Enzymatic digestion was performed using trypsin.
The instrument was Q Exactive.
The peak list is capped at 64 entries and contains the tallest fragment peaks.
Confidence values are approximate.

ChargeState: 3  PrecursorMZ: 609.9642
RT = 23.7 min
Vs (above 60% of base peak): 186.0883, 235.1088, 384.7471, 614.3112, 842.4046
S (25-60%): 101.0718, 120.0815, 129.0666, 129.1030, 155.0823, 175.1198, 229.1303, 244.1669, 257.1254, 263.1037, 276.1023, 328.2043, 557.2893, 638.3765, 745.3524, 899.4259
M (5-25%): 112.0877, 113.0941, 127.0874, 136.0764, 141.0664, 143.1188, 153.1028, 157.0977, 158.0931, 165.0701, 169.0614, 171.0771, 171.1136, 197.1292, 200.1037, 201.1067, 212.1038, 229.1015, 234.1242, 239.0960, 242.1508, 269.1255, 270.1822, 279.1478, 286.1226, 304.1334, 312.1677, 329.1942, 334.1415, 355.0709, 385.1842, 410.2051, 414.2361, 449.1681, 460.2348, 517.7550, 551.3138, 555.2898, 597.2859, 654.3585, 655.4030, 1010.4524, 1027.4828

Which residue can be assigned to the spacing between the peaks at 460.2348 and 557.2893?
Gap: 97.0545 | Match: proline (P) | Residue mass: 97.0528

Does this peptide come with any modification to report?
Yes, it carries oxidation on M9.

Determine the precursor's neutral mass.
Evaluating 3 × (m/z − 1.00728) gives 1826.871 Da.

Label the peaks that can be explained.
y1 (175.12); y3 (329.19); y4 (460.23); y5 (557.29); y5^2 (279.15); y6 (614.31); y7 (745.35); y8 (842.40); y9 (899.43); y10 (1027.48); b2 (129.07); b3 (186.09); b4 (257.13); b5 (385.18); b7 (555.29); b8 (654.36); y3-NH3 (312.17); y6-NH3 (597.29); y10-NH3 (1010.45); a2 (101.07); a3 (158.09); a4 (229.13); int(GP-CO) (127.09); int(GV-CO) (129.10); int(LG-CO) (143.12); int(GP) (155.08); int(GV) (157.10); int(LG) (171.11); int(AQ) (200.10); int(PM-CO) (201.11); int(PM) (229.10); int(QL) (242.15); int(LGV) (270.18); int(M[Oxidation]Q) (276.10); int(GPM) (286.12); int(GVM[Oxidation]) (304.13); imm(R-NH3) (112.09)

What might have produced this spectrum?
AGGAQLGVM[Oxidation]QGPMGPMGPR
Certainty: very strong, 99%

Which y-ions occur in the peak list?
y1, y3, y4, y5, y6, y7, y8, y9 and y10.

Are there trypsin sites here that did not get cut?
It has none.

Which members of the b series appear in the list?
b2, b3, b4, b5, b7 and b8.